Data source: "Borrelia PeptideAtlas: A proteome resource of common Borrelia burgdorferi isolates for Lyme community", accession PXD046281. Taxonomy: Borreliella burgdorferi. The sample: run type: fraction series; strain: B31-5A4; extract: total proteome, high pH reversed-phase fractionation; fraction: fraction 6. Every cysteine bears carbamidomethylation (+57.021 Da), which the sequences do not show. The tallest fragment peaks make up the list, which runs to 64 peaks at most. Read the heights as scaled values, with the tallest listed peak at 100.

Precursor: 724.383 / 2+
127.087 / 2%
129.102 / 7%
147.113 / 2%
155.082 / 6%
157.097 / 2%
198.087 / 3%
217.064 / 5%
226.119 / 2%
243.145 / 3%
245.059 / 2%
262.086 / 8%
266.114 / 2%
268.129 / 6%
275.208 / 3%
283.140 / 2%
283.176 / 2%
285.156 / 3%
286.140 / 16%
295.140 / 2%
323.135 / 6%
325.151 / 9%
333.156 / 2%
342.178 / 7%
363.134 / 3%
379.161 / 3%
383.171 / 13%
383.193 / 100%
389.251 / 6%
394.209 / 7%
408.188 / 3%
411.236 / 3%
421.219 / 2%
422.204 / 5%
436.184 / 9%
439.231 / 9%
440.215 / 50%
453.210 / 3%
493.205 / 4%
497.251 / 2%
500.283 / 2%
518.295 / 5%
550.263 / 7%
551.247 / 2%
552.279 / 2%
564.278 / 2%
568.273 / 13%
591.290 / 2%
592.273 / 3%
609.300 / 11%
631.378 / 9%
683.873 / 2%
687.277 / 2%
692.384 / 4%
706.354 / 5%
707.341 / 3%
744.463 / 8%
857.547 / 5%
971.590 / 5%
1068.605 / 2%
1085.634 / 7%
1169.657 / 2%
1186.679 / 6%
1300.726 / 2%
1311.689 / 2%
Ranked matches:
- M(ox)NTNNLLLENKK, near certain
Molecular formula: C60H106N18O21S; Matched intensity: 21%
Peak identities:
129.102 → y1-H2O
147.113 → y1
198.087 → b2-CH4SO
245.059 → b2-NH3
262.086 → b2
275.208 → y2
363.134 → b3
389.251 → y3
500.283 → y4-H2O
518.295 → y4
631.378 → y5
687.277 → b6-NH3
692.384 → precursor-CH4SO++
744.463 → y6
857.547 → y7
971.590 → y8
1068.605 → y9-NH3
1085.634 → y9
1169.657 → y10-NH3
1186.679 → y10
1300.726 → y11